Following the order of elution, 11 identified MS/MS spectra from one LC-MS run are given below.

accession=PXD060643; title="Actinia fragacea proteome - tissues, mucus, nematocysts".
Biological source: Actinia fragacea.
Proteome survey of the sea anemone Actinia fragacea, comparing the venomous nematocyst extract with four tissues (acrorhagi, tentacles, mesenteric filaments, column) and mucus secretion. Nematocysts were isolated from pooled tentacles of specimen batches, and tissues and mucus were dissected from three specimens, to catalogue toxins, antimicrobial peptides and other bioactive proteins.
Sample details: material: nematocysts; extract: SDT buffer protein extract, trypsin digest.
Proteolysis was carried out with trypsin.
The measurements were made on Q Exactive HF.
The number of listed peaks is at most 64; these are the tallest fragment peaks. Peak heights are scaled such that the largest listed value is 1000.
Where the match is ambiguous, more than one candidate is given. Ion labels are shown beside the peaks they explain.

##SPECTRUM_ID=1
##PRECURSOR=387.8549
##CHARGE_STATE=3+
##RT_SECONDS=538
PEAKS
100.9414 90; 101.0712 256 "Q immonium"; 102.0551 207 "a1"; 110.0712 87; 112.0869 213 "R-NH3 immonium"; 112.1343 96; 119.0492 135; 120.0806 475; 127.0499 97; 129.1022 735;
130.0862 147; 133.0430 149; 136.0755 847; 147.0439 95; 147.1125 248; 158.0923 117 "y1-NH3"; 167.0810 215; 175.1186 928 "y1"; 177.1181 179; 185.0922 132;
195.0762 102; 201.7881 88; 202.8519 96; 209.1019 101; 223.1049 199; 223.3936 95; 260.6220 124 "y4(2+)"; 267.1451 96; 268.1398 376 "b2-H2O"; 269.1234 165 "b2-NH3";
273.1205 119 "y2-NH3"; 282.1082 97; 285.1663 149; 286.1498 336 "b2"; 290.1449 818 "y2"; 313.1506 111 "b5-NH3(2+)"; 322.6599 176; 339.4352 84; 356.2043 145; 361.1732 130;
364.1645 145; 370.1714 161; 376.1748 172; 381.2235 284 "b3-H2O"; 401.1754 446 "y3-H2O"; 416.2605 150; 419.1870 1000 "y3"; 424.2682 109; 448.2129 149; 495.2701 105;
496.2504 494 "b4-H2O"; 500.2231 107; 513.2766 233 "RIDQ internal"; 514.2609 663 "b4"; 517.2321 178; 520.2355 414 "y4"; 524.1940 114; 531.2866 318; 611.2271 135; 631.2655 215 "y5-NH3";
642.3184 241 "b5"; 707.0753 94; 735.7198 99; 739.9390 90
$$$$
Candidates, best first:
- ERIDQTEDR (99%)
Precursor mass error: +0.6 ppm | Share of listed intensity explained: 51% | Bonds covered: 6 of 8 | Protein match: Tropomyosin-1-like (LOC116306804, A0A6P8J419) | Location: 19-27

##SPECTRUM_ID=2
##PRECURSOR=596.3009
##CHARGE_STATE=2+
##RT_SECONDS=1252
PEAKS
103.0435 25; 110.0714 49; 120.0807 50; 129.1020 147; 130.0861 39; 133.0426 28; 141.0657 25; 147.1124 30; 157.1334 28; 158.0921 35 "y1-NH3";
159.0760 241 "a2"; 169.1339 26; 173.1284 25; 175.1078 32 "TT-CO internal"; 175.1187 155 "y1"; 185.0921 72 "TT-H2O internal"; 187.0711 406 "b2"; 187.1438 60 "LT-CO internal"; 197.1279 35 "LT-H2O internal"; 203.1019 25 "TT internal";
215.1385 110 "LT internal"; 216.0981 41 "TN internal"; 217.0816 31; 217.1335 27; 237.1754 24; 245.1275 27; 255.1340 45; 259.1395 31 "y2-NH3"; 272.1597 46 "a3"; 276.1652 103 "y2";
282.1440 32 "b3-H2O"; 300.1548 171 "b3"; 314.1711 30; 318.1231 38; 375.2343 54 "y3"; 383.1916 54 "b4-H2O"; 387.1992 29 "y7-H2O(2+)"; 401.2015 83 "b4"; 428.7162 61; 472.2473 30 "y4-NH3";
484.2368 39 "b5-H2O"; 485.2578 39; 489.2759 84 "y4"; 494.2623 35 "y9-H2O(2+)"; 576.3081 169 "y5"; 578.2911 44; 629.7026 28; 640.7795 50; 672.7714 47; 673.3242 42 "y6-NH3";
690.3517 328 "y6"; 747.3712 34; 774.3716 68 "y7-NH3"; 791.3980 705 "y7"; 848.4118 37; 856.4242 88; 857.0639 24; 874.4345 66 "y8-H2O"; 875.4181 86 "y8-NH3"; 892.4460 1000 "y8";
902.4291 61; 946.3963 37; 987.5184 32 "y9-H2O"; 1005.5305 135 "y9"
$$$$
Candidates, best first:
- DALTTNSNVTR (99%)
Precursor mass error: -1.6 ppm | Share of listed intensity explained: 79% | Bonds covered: 9 of 10 | Protein match: non-specific serine/threonine protein kinase (LOC116303209, A0A6P8INW3) | Location: 481-491

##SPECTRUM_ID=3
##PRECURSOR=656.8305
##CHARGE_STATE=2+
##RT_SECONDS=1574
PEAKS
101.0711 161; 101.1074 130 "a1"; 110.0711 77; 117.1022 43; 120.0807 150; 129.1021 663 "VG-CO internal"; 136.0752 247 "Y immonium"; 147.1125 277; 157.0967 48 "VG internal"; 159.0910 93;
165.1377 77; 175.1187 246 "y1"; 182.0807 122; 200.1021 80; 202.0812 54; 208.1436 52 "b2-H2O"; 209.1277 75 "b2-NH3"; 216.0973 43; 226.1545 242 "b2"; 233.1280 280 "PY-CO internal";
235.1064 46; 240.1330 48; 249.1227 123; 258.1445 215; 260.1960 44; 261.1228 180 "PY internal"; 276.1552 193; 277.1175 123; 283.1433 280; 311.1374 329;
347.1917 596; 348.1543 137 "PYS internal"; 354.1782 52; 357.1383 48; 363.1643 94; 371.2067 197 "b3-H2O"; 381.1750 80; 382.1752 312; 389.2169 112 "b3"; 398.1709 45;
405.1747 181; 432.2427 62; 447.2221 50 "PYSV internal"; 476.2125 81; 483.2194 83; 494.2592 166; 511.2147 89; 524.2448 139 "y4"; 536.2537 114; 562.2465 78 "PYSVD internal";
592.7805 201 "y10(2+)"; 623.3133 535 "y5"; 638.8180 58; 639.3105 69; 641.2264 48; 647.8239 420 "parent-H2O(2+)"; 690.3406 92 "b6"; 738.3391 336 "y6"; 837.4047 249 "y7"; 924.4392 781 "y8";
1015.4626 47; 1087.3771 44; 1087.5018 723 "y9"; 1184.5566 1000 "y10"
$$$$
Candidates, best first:
- KPYSVDVGYER (99%)
Precursor mass error: +0.4 ppm | Share of listed intensity explained: 60% | Bonds covered: 8 of 10 | Protein match: Actin-related protein 3 (LOC116306201, A0A6P8J1Y2) | Location: 265-275

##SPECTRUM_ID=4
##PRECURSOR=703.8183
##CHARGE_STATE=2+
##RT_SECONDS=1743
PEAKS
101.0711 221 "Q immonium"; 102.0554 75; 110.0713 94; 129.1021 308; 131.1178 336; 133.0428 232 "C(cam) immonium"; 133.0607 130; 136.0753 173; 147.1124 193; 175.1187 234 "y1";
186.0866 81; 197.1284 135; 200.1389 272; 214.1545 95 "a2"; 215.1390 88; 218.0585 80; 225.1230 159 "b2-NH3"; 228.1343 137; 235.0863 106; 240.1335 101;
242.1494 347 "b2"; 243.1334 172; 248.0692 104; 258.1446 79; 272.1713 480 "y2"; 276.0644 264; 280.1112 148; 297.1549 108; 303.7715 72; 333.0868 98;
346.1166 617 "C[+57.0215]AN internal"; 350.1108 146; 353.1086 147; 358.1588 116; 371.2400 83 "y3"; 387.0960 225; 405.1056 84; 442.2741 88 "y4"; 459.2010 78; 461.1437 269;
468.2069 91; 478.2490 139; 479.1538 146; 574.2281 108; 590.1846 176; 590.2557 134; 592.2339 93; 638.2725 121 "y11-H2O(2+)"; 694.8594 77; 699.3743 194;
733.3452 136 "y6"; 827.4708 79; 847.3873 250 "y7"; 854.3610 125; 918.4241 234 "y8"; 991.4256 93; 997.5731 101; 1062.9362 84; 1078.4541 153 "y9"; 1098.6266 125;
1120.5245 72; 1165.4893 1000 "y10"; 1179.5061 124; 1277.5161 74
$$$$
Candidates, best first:
- LQSC[+57.0215]ANC[+57.0215]MAVPR (99%)
Precursor mass error: -3.1 ppm | Share of listed intensity explained: 41% | Bonds covered: 9 of 11 | Protein match: Uncharacterized protein LOC116305034 (LOC116305034, A0A6P8IXU5) | Location: 59-70

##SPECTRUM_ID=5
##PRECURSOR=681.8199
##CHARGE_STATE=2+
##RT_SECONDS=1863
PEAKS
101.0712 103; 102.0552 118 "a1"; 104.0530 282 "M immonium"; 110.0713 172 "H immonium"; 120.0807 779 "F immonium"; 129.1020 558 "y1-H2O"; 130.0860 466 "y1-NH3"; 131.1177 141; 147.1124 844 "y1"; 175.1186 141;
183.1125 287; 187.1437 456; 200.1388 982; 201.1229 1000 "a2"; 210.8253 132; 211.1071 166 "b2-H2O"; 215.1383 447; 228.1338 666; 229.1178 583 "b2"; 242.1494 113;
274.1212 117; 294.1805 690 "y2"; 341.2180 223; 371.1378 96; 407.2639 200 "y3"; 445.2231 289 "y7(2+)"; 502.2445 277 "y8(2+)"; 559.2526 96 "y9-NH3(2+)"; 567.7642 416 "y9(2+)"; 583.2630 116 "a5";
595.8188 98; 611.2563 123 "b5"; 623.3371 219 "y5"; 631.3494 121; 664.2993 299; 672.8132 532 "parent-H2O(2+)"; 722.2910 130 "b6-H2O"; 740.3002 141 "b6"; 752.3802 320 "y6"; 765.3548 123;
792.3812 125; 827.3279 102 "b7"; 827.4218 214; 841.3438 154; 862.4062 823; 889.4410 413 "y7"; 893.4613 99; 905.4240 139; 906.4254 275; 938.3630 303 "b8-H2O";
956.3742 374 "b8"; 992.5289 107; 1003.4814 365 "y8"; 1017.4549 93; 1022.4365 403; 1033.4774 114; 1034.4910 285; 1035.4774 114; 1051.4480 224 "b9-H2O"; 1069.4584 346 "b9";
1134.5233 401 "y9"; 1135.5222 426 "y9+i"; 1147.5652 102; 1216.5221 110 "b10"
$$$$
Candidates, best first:
- EVMNHESELFK (99%)
Precursor mass error: -2.4 ppm | Share of listed intensity explained: 60% | Bonds covered: 9 of 10 | Protein match: Gelsolin-like protein 1 (LOC116300251, A0A6P8IEX9) | Location: 130-140

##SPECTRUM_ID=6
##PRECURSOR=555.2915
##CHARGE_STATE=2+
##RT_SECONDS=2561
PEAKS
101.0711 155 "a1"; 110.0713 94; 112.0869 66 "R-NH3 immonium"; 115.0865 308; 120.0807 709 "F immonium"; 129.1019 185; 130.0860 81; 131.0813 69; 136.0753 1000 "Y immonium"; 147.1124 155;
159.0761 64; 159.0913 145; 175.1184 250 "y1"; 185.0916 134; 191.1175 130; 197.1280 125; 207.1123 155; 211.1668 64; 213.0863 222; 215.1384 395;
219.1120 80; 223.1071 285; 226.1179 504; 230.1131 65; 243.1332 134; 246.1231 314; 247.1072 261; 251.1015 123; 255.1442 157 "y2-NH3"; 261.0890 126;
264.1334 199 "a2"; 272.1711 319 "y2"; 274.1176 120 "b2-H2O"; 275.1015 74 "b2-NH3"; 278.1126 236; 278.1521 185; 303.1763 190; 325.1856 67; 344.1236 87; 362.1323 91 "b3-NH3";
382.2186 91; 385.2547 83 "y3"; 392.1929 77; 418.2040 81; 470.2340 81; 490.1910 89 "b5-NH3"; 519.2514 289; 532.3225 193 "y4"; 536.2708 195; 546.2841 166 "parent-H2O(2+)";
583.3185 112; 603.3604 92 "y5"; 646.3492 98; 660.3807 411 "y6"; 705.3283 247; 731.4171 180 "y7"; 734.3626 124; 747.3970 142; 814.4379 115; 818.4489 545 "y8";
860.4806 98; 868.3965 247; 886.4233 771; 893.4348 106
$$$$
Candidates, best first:
- QYSAGAFIPR (99%)
Precursor mass error: +1.7 ppm | Share of listed intensity explained: 38% | Bonds covered: 8 of 9 | Protein match: Uncharacterized protein LOC116307005 (LOC116307005, A0A6P8J4T9) | Location: 1154-1163

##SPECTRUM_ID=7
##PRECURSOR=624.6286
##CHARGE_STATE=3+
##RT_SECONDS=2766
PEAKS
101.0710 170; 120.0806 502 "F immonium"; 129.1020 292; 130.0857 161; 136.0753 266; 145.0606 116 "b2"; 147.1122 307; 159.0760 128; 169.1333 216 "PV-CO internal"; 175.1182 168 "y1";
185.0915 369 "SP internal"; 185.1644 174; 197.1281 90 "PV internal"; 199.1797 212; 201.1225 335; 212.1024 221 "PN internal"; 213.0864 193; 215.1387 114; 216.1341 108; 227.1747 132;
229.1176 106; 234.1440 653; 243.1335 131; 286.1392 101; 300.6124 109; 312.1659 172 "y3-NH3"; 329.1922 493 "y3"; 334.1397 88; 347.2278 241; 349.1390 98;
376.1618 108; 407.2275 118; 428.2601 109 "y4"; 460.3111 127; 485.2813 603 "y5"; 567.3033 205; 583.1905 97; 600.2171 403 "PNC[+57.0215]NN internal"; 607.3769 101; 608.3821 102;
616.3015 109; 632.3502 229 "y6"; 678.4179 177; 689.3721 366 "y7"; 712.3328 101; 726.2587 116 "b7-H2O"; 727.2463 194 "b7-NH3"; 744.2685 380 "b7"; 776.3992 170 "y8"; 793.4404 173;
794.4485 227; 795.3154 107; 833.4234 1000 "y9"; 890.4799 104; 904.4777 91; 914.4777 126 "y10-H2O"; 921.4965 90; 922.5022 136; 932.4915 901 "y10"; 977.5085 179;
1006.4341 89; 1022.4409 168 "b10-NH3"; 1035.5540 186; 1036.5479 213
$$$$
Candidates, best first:
- GSPNC[+57.0215]NNPVVGSGFGVPGR (90%)
Precursor mass error: -5.6 ppm | Share of listed intensity explained: 51% | Bonds covered: 11 of 18 | Protein match: Neurogenic locus notch homolog protein 1-like isoform X1 (LOC116305499, A0A6P8IW82) | Location: 998-1016
Probable co-eluting peptide: DPNQDAFLISK (2+, m/z 624.32): y1 147.1122, b2 213.0864, y2 234.1440, y3 347.2278, y4 460.3111, y5 607.3769, y6 678.4179, y7 793.4404, y8 921.4965

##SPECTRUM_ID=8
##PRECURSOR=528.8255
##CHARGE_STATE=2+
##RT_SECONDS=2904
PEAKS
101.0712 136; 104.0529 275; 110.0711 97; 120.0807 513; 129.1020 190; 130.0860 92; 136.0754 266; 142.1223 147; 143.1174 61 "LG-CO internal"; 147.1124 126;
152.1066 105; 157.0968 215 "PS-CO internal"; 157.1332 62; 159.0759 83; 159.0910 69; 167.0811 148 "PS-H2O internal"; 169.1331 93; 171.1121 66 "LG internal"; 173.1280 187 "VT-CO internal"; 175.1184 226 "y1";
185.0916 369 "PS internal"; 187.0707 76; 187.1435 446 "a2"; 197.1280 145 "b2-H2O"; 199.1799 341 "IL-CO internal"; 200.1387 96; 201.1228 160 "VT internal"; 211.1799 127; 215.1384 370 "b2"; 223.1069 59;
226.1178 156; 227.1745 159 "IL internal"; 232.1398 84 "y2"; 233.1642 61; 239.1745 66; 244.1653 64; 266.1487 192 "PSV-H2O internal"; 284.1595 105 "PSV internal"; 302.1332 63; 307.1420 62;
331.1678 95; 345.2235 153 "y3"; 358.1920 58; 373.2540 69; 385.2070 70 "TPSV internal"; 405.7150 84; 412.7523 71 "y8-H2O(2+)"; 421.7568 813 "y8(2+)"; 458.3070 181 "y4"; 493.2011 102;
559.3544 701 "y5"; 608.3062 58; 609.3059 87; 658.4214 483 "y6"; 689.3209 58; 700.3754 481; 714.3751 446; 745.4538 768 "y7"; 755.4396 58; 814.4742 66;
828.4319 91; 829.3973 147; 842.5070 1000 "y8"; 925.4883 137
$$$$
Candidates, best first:
- LTPSVTILGR (99%)
Precursor mass error: +2.4 ppm | Share of listed intensity explained: 59% | Bonds covered: 8 of 9 | Protein match: Mannose-1-phosphate guanyltransferase alpha-B-like (LOC116288117, A0A6P8H5H4) | Location: 379-388

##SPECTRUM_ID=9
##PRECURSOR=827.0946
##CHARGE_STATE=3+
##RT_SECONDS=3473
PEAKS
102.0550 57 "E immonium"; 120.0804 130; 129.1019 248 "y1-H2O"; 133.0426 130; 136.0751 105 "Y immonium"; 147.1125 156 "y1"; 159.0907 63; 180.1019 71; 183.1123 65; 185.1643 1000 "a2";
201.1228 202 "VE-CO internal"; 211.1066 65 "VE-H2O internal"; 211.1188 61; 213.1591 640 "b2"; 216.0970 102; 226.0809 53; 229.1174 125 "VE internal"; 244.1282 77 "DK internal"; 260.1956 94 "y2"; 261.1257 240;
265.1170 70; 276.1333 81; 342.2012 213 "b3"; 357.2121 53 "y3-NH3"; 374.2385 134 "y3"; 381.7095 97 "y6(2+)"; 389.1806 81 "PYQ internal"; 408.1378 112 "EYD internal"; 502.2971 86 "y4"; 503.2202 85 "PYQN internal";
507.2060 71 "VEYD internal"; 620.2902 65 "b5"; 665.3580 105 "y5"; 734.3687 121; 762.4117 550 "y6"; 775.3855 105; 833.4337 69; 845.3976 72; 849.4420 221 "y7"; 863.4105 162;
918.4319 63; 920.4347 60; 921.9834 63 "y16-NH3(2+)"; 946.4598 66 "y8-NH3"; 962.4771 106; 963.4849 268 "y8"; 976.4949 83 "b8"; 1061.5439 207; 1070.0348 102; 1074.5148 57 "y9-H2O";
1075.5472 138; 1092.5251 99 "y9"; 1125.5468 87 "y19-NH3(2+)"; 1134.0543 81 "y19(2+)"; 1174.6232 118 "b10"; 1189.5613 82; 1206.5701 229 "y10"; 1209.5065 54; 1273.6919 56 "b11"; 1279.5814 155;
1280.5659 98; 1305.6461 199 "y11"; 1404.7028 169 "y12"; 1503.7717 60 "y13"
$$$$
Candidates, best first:
- LVEYDIDKVVVNENSPYQNIK (99%)
Precursor mass error: -0.9 ppm | Share of listed intensity explained: 70% | Bonds covered: 16 of 20 | Protein match: Spermine synthase-like (LOC116303166, A0A6P8INA0) | Location: 132-152

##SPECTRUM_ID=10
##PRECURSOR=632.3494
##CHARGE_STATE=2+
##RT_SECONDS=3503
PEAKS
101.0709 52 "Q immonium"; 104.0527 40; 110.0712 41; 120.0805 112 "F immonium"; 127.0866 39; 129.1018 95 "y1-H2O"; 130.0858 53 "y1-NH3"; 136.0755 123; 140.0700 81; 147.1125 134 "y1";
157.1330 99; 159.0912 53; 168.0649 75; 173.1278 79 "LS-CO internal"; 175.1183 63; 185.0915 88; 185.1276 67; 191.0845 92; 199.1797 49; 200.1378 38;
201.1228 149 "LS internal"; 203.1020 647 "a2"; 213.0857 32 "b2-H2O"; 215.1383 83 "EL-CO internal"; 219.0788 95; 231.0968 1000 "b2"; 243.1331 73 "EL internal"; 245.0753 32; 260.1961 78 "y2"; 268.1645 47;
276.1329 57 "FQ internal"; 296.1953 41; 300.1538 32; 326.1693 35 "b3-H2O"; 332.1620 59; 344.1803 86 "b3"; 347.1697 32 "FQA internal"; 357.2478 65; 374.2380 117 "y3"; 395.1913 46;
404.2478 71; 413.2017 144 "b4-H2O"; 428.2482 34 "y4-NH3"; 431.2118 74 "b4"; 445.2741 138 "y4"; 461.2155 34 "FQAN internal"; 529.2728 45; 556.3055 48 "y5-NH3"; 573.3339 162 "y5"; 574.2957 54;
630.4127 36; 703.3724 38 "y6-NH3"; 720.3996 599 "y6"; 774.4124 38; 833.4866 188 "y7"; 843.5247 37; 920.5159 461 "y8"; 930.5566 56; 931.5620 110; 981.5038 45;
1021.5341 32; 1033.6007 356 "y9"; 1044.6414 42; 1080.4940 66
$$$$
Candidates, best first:
- TELSIFQANLK (99%)
Precursor mass error: -2.2 ppm | Share of listed intensity explained: 72% | Bonds covered: 9 of 10 | Protein match: Dual serine/threonine and tyrosine protein kinase (LOC116307815, A0A6P8J871) | Location: 1332-1342

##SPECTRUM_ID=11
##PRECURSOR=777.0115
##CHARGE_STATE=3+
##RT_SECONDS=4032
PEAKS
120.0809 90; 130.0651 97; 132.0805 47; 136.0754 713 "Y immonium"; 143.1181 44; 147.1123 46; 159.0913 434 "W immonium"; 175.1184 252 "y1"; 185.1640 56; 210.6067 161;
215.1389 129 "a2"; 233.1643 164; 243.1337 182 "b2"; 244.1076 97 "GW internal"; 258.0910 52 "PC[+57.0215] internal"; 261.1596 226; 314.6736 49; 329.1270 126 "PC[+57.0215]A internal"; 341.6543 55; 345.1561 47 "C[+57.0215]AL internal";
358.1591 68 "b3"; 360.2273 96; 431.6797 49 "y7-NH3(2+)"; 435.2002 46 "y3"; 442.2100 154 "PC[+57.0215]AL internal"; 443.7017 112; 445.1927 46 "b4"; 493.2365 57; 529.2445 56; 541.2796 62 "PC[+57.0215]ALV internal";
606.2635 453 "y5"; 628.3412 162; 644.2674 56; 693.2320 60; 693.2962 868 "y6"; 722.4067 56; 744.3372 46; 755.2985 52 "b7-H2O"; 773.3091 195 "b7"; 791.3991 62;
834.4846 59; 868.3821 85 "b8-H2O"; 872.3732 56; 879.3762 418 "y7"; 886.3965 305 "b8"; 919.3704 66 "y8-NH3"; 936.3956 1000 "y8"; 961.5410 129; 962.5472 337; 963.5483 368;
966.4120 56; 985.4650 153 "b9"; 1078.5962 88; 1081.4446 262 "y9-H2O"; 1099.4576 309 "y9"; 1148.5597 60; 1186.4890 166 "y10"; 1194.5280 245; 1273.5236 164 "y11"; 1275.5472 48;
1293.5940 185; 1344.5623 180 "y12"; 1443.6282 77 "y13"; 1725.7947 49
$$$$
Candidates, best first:
- LEDSPC[+57.0215]ALVASSYGWSGNMER (99%)
Precursor mass error: -1.0 ppm | Share of listed intensity explained: 67% | Bonds covered: 15 of 20 | Protein match: Endoplasmin-like (LOC116304863, A0A6P8IX34) | Location: 677-697
Probable co-eluting peptide: IFVLDESDEMLSR (2+, m/z 777.38): b2 261.1596, b3 360.2273, y8 966.4120, y10 1194.5280, y11 1293.5940